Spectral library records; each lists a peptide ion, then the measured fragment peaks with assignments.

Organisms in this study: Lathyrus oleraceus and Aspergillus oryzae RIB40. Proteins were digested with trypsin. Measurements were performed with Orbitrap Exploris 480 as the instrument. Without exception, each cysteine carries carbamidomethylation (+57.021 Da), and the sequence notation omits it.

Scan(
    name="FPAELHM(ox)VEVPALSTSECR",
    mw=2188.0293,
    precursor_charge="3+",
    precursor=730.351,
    peak_mz=[120.0813, 136.0761, 141.1034, 169.0976, 245.1295, 471.2372, 510.7428, 535.7540, 536.2652, 551.2215, 652.2786, 739.3101, 802.4804, 808.4118, 852.3892, 870.3375, 923.4293, 976.5146, 992.4735, 1006.5145, 1020.4799, 1022.5058, 1070.5011, 1159.5032, 1169.5804, 1171.5588, 1249.2343, 1349.5703, 1565.3113, 2044.3054],
    height=[456, 452, 134, 342, 136, 156, 289, 487, 163, 167, 364, 476, 165, 260, 301, 153, 397, 181, 160, 142, 999, 274, 225, 143, 211, 157, 144, 165, 154, 141],
    ann=["imm(F)", "", "int PA-28", "int PA", "b2", "b8^2+", "y9^2+", "b9^2+", "", "y4", "y5", "y6", "", "", "y7", "", "y8", "", "", "", "y9", "", "b9", "", "b10", "", "", "", "", ""]
)
Probability correct: 99%

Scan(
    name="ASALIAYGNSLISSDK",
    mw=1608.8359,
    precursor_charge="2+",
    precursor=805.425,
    peak_mz=[136.0762, 212.1027, 230.1143, 262.1416, 272.1637, 298.1773, 315.2038, 343.1971, 414.2368, 436.2078, 456.2813, 549.2905, 702.3517, 821.9149, 844.4656, 920.4785, 921.4703, 1013.6117, 1083.5398, 1154.5706, 1156.5853, 1267.6602, 1268.6648, 1269.6436, 1439.7250],
    height=[278, 599, 309, 109, 92, 117, 328, 594, 159, 240, 133, 166, 146, 143, 103, 600, 323, 108, 739, 999, 248, 307, 351, 155, 97],
    ann=["imm(Y)", "b3-18", "b3", "y2", "int SAL", "", "a4", "b4", "", "y4", "b5", "y5", "", "", "", "y9", "", "", "y10", "y11", "", "y12", "y12 iso1", "", ""]
)
Probability correct: 99%

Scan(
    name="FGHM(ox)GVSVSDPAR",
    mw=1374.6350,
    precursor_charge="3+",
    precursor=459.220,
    peak_mz=[120.0808, 122.0716, 129.1021, 129.9347, 130.0870, 136.0759, 147.1141, 149.0449, 150.0668, 157.0608, 158.0924, 159.1134, 172.1087, 174.6027, 175.1194, 187.1085, 187.1453, 195.0780, 204.1143, 213.1238, 215.1395, 221.0833, 221.1396, 225.0435, 230.1139, 239.0948, 245.0781, 249.1353, 251.0703, 277.1490, 295.1016, 299.0643, 301.9360, 309.0276, 309.1470, 326.1841, 327.0413, 342.1593, 343.2088, 344.1504, 345.2274, 352.6596, 361.1846, 402.1831, 441.2441, 451.7132, 489.1875, 524.2453, 545.2654, 546.2764, 574.3323, 644.3492, 645.2904, 668.3198, 671.3162, 687.4164, 702.3882, 703.3732, 714.3069, 731.3872, 732.3162, 770.3904, 782.3808, 825.3923],
    height=[318, 355, 63, 64, 70, 69, 59, 117, 88, 53, 66, 144, 129, 56, 444, 95, 243, 65, 82, 158, 90, 130, 268, 85, 321, 102, 342, 239, 66, 80, 81, 82, 59, 75, 243, 81, 73, 64, 999, 72, 102, 75, 77, 168, 245, 68, 67, 182, 613, 107, 209, 113, 96, 60, 774, 409, 84, 172, 108, 91, 119, 235, 66, 520],
    ann=["imm(F)", "", "", "", "", "", "", "", "", "", "y1-17", "", "y3^2+", "", "y1", "", "", "", "", "", "", "", "", "", "", "", "", "", "", "", "", "", "", "", "", "y3-17", "", "b3", "y3", "", "", "", "", "", "", "", "b4", "", "y5", "", "", "", "b6", "b7-64", "", "", "", "", "b7-18", "", "b7", "", "", ""]
)
Probability correct: 98%